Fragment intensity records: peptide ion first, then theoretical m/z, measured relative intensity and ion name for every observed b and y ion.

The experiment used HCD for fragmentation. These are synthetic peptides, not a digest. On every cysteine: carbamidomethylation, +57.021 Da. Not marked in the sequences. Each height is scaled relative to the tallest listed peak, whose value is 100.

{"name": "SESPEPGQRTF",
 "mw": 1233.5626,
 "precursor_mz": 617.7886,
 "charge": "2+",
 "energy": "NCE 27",
 "m_z": [166.09,217.08,267.13,304.11,353.19,401.17,417.71,423.24,466.24,509.75,530.21,535.25,551.29,608.32,705.37,834.41,931.46,968.44,1018.50],
 "y": [1.00,25.00,2.00,14.00,14.00,2.00,1.00,4.00,54.00,41.99,8.00,1.00,1.00,4.00,100.00,8.00,33.01,1.00,16.00],
 "annotation": ["y1","b2","y2","b3","y6++","b4","y7++","y3","y8++","y9++","b5","b10++","y4","y5","y6","y7","y8","b9","y9"]}

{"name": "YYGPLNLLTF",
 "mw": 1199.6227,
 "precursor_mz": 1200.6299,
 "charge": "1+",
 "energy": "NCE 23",
 "m_z": [267.13,380.22,384.16,594.29,607.34,708.34,817.48,821.42,874.50,934.50,1035.55,1037.57],
 "y": [2.00,2.00,1.00,15.00,6.00,24.00,33.01,89.99,83.98,100.00,52.98,5.00],
 "annotation": ["y2","y3","b3","b5","y5","b6","y7","b7","y8","b8","b9","y9"]}

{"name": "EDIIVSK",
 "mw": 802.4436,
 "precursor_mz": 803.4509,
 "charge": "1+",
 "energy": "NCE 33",
 "m_z": [147.11,234.14,245.08,333.21,358.16,446.30,471.24,559.38,570.31,657.35],
 "y": [7.00,28.00,39.99,36.01,100.00,13.00,34.01,9.00,7.00,1.00],
 "annotation": ["y1","y2","b2","y3","b3","y4","b4","y5","b5","b6"]}

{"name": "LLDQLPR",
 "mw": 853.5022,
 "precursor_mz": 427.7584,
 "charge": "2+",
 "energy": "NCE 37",
 "m_z": [175.12,227.18,272.17,342.20,385.26,470.26,513.31,628.34,741.43],
 "y": [18.01,10.00,37.99,2.00,15.00,1.00,87.01,100.00,36.01],
 "annotation": ["y1","b2","y2","b3","y3","b4","y4","y5","y6"]}

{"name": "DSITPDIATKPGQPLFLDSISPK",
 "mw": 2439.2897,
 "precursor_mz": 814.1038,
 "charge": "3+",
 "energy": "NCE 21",
 "m_z": [203.07,316.15,417.20,558.82,699.89,742.36,759.42,763.93,849.97,906.49,964.03,1012.56,1063.08,1116.63,1119.62,1398.76],
 "y": [2.13,13.83,44.68,5.32,2.13,3.19,1.06,2.13,10.64,4.25,3.19,100.00,19.15,3.19,1.06,2.13],
 "annotation": ["b2","b3","b4","y10++","y13++","b7","y7","y14++","y16++","y8","y18++","y19++","y20++","y10","y21++","y13"]}

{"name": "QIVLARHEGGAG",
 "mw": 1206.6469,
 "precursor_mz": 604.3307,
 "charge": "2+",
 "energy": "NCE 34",
 "m_z": [147.08,204.10,242.15,261.12,341.22,390.16,434.23,474.27,483.76,527.22,531.30,540.30,566.81,681.44,683.32,754.36,867.44,966.51,1079.60],
 "y": [7.00,2.00,30.00,3.00,11.00,3.00,9.00,2.00,11.00,8.00,4.00,7.00,3.00,3.00,14.00,38.99,52.98,100.00,5.00],
 "annotation": ["y2","y3","b2","y4","b3","y5","y9++","b8++","y10++","y6","b10++","y11++","b11++","b6","y7","y8","y9","y10","y11"]}

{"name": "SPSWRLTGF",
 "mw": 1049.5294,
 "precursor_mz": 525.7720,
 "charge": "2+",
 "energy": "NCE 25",
 "m_z": [166.09,185.09,223.11,272.12,324.16,364.20,414.72,433.73,437.24,443.23,458.20,482.26,593.34,614.30,727.39,779.42,828.44,866.45,885.46,963.50],
 "y": [30.00,37.01,27.00,7.00,9.00,1.00,11.00,17.00,3.00,9.00,2.00,100.00,23.00,6.00,12.00,29.00,25.00,91.02,14.00,6.00],
 "annotation": ["y1","b2","y2","b3","y3","b6++","b7++","y7++","y4","b8++","b4","y8++","y5","b5","b6","y6","b7","y7","b8","y8"]}

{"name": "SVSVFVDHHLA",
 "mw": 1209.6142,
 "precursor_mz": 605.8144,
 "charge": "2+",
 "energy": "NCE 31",
 "m_z": [187.11,203.14,274.14,340.20,373.21,419.71,469.25,477.26,504.75,512.76,520.28,561.29,562.30,592.28,691.35,838.42,871.43,937.49,1008.49,1024.52],
 "y": [100.00,7.00,49.00,24.00,9.00,31.01,13.00,31.01,6.00,48.00,2.00,5.00,5.00,26.00,31.01,75.98,2.00,15.00,10.00,54.00],
 "annotation": ["b2","y2","b3","y3","b4","y7++","y8++","y4","b9++","y9++","b5","b10++","y10++","y5","y6","y7","b8","y8","b9","y9"]}

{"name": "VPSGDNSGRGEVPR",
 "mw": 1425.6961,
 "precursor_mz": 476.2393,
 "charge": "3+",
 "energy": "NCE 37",
 "m_z": [175.12,197.13,272.17,371.24,385.72,429.23,486.25,543.77,557.30,572.28,615.79,664.32,1056.47],
 "y": [5.00,2.00,6.00,6.00,1.00,2.00,25.00,3.00,6.00,25.00,100.00,21.00,1.00],
 "annotation": ["y1","b2","y2","y3","y7++","y8++","y9++","y10++","y5","y11++","y12++","y13++","b11"]}

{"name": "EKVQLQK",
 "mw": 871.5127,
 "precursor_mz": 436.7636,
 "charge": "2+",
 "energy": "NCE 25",
 "m_z": [147.11,258.14,275.17,357.21,372.24,388.26,516.31,598.36,615.38,726.41],
 "y": [42.99,15.00,15.00,11.00,29.00,26.00,37.99,8.00,100.00,8.00],
 "annotation": ["y1","b2","y2","b3","y6++","y3","y4","b5","y5","b6"]}

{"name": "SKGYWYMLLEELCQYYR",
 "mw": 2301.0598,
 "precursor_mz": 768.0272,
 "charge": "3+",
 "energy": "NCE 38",
 "m_z": [175.12,216.13,338.18,393.18,395.17,436.22,501.25,622.30,629.30,757.37,785.36,789.33,902.42,916.40,1029.49,1031.46,1160.50,1273.59],
 "y": [62.99,9.00,30.00,3.00,3.00,4.00,32.01,16.00,38.99,3.00,24.00,100.00,56.01,28.00,22.00,46.00,38.99,15.00],
 "annotation": ["y1","b2","y2","b6++","y5++","b4","y3","b5","y4","b12++","b6","y5","y6","b7","b8","y7","y8","y9"]}

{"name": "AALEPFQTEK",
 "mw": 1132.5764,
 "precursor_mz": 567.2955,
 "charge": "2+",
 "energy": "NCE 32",
 "m_z": [143.08,147.11,256.17,276.16,375.20,377.20,385.21,505.26,652.33,749.38,878.43,991.51],
 "y": [15.00,3.00,27.00,1.00,26.00,10.00,5.00,7.00,7.00,100.00,16.00,8.00],
 "annotation": ["b2","y1","b3","y2","y6++","y3","b4","y4","y5","y6","y7","y8"]}

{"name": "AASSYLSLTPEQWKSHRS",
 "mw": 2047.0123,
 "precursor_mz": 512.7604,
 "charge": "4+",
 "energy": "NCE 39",
 "m_z": [106.05,143.08,200.11,230.11,243.62,262.15,307.67,317.15,385.53,399.21,400.71,464.74,480.21,486.24,529.26,577.79,593.29,614.34,628.31,680.33,684.85,728.37,784.91,800.42,928.47,1057.52,1154.57,1255.62],
 "y": [10.00,29.00,5.00,6.00,2.00,12.00,1.00,4.00,15.00,21.00,2.00,12.00,5.00,60.01,16.00,100.00,2.00,35.01,28.00,2.00,2.00,6.00,1.00,30.00,18.99,10.00,21.00,2.00],
 "annotation": ["y1","b2","y3++","b3","y4++","y2","y5++","b4","y9+++","y3","y6++","y7++","b5","y4","y8++","y9++","b6","y5","y10++","b7","y11++","y12++","y13++","y6","y7","y8","y9","y10"]}